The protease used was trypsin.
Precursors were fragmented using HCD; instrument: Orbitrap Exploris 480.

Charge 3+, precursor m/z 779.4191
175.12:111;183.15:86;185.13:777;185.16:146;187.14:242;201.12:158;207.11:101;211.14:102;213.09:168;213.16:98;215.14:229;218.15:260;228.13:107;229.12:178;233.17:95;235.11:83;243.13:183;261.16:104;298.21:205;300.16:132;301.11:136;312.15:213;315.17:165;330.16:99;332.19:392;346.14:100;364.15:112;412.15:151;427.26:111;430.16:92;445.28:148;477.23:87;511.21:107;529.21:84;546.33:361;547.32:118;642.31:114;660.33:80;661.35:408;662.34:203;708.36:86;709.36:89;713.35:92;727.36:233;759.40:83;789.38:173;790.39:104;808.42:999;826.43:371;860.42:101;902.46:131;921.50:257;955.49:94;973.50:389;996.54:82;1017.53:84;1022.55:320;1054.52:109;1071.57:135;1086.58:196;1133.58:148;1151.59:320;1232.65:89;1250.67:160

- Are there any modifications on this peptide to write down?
  No, nothing to report.

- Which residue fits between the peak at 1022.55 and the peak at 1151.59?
  The observed gap, 129.04, agrees with the residue mass of glutamate (E), 129.04.

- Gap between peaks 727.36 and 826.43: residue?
  Spacing 99.07 -> valine (V), residue mass 99.07.

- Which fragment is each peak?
  218.15 -> y2, 332.19 -> y3, 445.28 -> y4, 546.33 -> y5, 661.35 -> y6, 808.42 -> y7, 921.50 -> y8, 1022.55 -> y9, 1151.59 -> y10, 1250.67 -> y11, 185.13 -> b2, 298.21 -> b3, 427.26 -> b4, 727.36 -> b8, 826.43 -> b9, 973.50 -> b10, 1086.58 -> b11, 201.12 -> y2-NH3, 315.17 -> y3-NH3, 1133.58 -> y10-H2O, 1232.65 -> y11-H2O, 709.36 -> b8-H2O, 187.14 -> int(TI-CO), 213.16 -> int(LV), 215.14 -> int(TI), 228.13 -> int(LN), 229.12 -> int(VE), 233.17 -> int(FL-CO), 243.13 -> int(LE), 261.16 -> int(FL), 300.16 -> int(LEG), 301.11 -> int(GGAD), 312.15 -> int(VET-H2O), 330.16 -> int(VET), 346.14 -> int(FDT-H2O), 364.15 -> int(FDT), 477.23 -> int(TIFD)

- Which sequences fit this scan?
  1. ALLEGGADVFLVETIFDTLNAK | 99%